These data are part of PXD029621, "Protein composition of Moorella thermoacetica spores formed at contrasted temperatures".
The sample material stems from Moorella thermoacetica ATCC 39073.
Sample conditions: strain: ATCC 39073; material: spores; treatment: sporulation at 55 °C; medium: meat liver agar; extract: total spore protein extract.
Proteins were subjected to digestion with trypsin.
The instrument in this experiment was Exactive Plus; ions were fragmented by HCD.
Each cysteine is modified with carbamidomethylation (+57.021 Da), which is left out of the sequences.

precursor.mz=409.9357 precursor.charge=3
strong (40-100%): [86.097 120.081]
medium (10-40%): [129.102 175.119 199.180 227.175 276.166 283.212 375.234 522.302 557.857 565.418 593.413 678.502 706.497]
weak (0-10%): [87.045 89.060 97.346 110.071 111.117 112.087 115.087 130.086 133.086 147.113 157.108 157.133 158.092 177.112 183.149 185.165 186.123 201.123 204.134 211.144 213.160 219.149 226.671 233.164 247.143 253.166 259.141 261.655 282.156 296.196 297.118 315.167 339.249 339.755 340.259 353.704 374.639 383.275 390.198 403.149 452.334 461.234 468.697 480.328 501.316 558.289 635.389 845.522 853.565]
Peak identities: immonium L/I (86.097) | immonium F (120.081) | y4 (522.302) | b5 (593.413) | y3 (375.234) | a2 (199.180) | y1 (175.119) | y2 (276.166) | b2 (227.175) | a5 (565.418) | b6 (706.497) | y9++ (557.857) | a6 (678.502) | y8++ (501.316) | y2-NH3 (259.141) | int(FV-CO) (219.149) | b3 (383.275) | y5 (635.389) | b4 (480.328) | b7 (853.565) | y7 (845.522) | y1-NH3 (158.092) | int(VT) (201.123) | a4 (452.334) | int(FV) (247.143) | int(PL-CO) (183.149) | immonium R-NH3 (112.087) | y4++ (261.655) | int(PL) (211.144) | y1-H2O (157.108)
Assignment: LIRPLLFVTR, confident
PTMs: none | Elemental formula: C59H102N16O12 | Calculated mass: 1226.7863 Da | Share of listed intensity explained: 77% | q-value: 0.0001 | Order not shown by the fragments: none